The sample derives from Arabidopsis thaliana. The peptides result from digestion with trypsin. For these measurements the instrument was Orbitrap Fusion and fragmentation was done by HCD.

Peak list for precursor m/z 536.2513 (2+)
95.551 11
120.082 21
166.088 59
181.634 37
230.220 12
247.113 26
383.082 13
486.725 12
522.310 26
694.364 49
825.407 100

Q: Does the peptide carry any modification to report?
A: Yes, report oxidation on M2.

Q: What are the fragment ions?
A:
y7	825.407
y6	694.364
b2	247.113
y4	522.310
F immonium	120.082
y8++	486.725

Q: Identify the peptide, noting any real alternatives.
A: VM(+15.99)MGDFISR
P(correct): 99%